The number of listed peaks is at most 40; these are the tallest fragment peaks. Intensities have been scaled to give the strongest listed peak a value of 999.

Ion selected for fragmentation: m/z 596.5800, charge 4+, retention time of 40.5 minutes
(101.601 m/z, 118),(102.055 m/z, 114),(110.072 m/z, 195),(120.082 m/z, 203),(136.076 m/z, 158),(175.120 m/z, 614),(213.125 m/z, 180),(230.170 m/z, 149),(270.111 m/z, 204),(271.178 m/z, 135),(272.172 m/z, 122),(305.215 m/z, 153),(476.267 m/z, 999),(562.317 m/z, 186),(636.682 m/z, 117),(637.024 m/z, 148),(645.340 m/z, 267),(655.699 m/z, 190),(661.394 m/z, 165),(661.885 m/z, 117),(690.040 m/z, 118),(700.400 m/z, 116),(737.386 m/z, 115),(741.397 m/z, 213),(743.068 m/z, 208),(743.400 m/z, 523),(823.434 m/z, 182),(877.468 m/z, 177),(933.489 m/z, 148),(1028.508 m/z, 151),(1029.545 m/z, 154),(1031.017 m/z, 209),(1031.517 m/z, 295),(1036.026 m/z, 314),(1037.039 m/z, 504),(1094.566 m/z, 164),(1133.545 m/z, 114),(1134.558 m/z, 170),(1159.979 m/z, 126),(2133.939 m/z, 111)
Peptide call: [TMTpro]-AGEVERDLDK[TMTpro]ADGMIR [high]
PTMs: a TMTpro tag on the N-terminus and a TMTpro tag on K10; Elemental formula: C88[13C]14H173N25[15N]4O33S; Calculated monoisotopic mass: 2382.2822 Da; Error: +3.6 ppm; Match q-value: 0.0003; Protein's organism: Mus musculus; Stretches of unproven order: A1-E3, E5-D7, L8-D9, K10-D12, M14-I15
Peak assignments:
  102.055 imm E
  175.120 y1
  271.178 y2-NH3
  305.215 whole tag
  476.267 y4
  562.317 b3
  636.682 b12^3
  645.340 b9^2
  655.699 b13^3
  661.394 b4
  661.885 y9^2

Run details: Sample source (organism): Mus musculus. Sample details: material: medial prefrontal cortex. Protease: trypsin. Note that the instrument was Orbitrap Fusion Lumos.